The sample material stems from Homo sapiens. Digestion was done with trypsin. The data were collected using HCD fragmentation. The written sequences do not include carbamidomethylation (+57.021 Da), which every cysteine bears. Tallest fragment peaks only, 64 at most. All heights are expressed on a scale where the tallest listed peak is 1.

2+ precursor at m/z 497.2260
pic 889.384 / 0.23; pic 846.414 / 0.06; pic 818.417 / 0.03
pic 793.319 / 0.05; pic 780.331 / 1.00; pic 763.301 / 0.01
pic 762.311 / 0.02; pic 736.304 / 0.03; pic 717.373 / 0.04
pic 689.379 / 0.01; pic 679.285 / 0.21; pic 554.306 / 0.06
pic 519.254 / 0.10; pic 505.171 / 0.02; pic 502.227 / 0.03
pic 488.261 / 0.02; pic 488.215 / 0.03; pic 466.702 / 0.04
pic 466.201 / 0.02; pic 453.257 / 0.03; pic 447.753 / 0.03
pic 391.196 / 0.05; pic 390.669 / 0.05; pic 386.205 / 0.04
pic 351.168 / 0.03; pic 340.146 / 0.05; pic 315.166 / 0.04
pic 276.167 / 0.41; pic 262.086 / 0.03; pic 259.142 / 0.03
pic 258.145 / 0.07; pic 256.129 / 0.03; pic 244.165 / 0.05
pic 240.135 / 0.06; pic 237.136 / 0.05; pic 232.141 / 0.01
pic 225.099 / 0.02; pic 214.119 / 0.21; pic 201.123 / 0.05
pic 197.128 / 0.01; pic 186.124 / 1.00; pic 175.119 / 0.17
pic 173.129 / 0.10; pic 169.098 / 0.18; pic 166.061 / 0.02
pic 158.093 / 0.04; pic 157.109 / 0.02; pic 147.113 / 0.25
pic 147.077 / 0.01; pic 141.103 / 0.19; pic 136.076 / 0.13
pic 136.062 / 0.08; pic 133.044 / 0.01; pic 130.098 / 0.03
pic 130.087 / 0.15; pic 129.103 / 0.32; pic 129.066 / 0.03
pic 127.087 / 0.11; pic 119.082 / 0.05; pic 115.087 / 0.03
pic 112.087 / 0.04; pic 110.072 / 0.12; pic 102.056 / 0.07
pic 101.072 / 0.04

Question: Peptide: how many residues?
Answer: 8 residues.

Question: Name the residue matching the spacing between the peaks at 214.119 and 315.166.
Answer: The gap amounts to 101.047; the matching residue is threonine (T) at residue mass 101.048.

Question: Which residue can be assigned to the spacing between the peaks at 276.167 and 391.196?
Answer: The residue mass of aspartate (D) is 115.027, which matches the gap of 115.029.

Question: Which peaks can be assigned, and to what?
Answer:
- y1 +R, 175.12
- y2 +T, 276.17
- y3 +D, 391.20
- y4 +Q, 519.25
- y5 +C, 679.29
- y5++, 340.15
- y6 +T, 780.33
- y6++, 390.67
- b2 +NV, 214.12
- b3 +T, 315.17
- y1-H2O, 157.11
- y1-NH3, 158.09
- y2-NH3, 259.14
- y4-NH3, 502.23
- y6-NH3, 763.30
- a2, 186.12
- p-H2O++, 488.22
- int. VT-CO, 173.13
- int. VT, 201.12
- int. TC, 262.09
- int. TCQD, 505.17
- imm(Q), 101.07
- imm(R-NH3), 112.09
- imm(C(cam)), 133.04

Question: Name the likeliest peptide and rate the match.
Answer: NVTCQDTR
Chance of being right: 0.99

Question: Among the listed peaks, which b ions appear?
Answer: b2 and b3.

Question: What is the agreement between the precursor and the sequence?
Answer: Computed m/z 497.2245, giving +2.9 ppm error.

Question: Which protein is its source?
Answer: Vacuolar ATPase assembly protein VMA12 (VMA12, Q8N511), residues 121 to 128.

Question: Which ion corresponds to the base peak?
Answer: The peak at m/z 780.331 belongs to y6, i.e. the last 6 residues (TCQDTR), charge 1+.